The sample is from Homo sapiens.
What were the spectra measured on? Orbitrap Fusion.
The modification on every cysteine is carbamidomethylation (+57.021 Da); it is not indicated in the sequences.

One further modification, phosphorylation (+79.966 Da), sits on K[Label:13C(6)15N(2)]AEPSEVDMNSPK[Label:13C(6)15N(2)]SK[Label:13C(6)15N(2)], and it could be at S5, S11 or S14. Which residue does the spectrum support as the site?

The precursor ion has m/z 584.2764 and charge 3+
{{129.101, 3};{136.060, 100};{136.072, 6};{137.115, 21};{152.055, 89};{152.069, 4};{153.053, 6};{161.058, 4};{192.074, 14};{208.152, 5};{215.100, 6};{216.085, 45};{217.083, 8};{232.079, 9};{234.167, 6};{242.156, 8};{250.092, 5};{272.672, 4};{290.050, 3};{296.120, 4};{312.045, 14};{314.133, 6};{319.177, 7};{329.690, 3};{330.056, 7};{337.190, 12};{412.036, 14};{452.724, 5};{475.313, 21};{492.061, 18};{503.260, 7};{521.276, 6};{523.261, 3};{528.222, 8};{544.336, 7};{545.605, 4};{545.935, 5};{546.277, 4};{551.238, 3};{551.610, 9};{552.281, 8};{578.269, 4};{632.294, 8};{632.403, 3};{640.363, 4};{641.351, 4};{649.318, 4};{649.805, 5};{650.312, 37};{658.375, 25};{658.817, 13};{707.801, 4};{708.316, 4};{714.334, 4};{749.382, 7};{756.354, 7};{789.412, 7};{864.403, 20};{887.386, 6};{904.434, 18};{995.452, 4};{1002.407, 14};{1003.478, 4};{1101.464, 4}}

The signal assigned to y2 at 242.156 and y4 at 475.313 is compatible with S11 and not with S14. Judged by b6 at 650.312, b8 at 864.403 and y8 at 1002.407, the fit is to S11 and not to S5. K[Label:13C(6)15N(2)]AEPSEVDMNS[Phospho]PK[Label:13C(6)15N(2)]SK[Label:13C(6)15N(2)], with S11 as the site.

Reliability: 0.99
Peak assignments: 137.115 [y1-18], 208.152 [b2], 242.156 [y2], 272.672 [y5-98^2], 296.120 [internal EPS-18], 314.133 [internal EPS], 319.177 [b3-18], 329.690 [y6-98^2], 337.190 [b3], 452.724 [y8-98^2], 475.313 [y4], 503.260 [b5-18], 521.276 [b5], 528.222 [internal PSEVD], 544.336 [y5-98], 551.238 [y9^2], 551.610 [prec-98^3], 578.269 [prec-18^3], 632.294 [b6-18], 650.312 [b6], 658.375 [y6-98], 658.817 [y12-98^2], 707.801 [y12^2], 749.382 [b7], 756.354 [y6], 789.412 [y7-98], 864.403 [b8], 887.386 [y7], 904.434 [y8-98], 995.452 [b9], 1002.407 [y8], 1003.478 [y9-98], 1101.464 [y9]